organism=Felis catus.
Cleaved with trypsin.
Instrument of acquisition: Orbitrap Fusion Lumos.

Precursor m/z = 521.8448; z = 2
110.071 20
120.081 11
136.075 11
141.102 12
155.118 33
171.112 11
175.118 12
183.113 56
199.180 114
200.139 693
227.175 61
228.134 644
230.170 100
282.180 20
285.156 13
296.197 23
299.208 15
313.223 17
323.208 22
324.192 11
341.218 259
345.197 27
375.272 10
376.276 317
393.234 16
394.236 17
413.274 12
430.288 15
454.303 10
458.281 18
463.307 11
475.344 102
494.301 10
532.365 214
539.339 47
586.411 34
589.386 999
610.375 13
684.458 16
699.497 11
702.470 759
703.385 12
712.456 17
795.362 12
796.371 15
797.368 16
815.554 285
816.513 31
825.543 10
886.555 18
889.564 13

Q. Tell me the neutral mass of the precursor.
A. 1041.675 Da, from (m/z − 1.00728) × 2.

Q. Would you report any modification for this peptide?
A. Yes; a TMT 6/10/11-plex tag on K8.

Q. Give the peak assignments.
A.
- y1+ +K(+229.16), 376.276
- y2+ +V, 475.344
- y3+ +G, 532.365
- y4+ +G, 589.386
- y5+ +L, 702.470
- y6+ +I, 815.554
- b2+ +NI, 228.134
- b3+ +I, 341.218
- b4+ +L, 454.303
- b3-H2O+, 323.208
- b3-NH3+, 324.192
- b5-NH3+, 494.301
- a2+, 200.139
- a3+, 313.223
- internal-LG, 171.112
- internal-II-CO, 199.180
- internal-II, 227.175
- intact tag, 230.170

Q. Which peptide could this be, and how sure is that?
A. NIILGGVK(+229.16) (99%)

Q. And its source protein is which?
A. Ubiquitin-like modifier-activating enzyme 1 (UBA1, A0ABI7WAR7), residues 104 to 111; the same sequence is also encoded elsewhere (other genes: 2).

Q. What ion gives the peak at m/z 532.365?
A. The ion observed at m/z 532.365 is y3+. It represents the last 3 residues (GVK), charge 1+.

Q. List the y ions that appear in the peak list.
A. y1, y2, y3, y4, y5 and y6.

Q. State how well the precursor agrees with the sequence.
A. Calculation gives m/z 521.8447, hence an error of +0.1 ppm.